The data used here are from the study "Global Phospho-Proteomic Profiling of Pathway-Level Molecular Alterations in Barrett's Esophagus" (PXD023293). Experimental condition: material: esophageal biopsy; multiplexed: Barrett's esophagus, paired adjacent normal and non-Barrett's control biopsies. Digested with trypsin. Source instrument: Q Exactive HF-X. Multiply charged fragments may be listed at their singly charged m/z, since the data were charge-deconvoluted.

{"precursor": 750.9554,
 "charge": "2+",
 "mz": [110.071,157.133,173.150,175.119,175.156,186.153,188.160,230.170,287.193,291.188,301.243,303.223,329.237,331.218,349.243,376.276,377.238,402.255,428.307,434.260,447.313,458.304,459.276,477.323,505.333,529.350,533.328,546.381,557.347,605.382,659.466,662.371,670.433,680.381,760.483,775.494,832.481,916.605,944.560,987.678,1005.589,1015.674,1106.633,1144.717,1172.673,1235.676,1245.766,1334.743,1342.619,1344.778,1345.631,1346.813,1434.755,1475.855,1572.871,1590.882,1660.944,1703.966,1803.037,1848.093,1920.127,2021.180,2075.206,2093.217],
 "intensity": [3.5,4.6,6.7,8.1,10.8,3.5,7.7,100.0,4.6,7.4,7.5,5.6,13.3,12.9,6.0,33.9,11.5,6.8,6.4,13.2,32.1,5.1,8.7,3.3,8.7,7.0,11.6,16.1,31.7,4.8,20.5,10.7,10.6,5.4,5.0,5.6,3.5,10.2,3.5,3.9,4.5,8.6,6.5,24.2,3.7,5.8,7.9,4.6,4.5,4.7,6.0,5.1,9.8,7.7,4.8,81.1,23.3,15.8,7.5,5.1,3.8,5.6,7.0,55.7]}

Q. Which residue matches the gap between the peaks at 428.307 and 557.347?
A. Here the gap is 129.040, a match for glutamate (E) with its residue mass of 129.043.

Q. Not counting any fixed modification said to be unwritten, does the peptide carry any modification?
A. Yes; a TMT 6/10/11-plex tag on the N-terminus and a TMT 6/10/11-plex tag on K10.

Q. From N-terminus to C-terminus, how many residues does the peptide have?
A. Its length is 10 residues.

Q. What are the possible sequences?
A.
* (tmt)-VVEIPEGATK(tmt) [secure, 99%]

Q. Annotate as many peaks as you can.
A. whole tag = 230.170 | a1+ = 301.243 | b1+ = 329.237 | y1+ = 376.276 | b2+ = 428.307 | y2+ = 477.323 | a3+ = 529.350 | b3+ = 557.347 | y4+ = 605.382 | b4+ = 670.433 | y7+ = 944.560 | y9+ = 1172.673

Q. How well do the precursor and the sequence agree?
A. The expected m/z is 750.9555, making the error -0.2 ppm.

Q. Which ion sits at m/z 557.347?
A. m/z 557.347 is b3+: the first 3 residues (VVE), charge 1+.

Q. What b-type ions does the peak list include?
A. b1, b2, b3 and b4.

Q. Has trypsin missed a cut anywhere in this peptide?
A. No, none.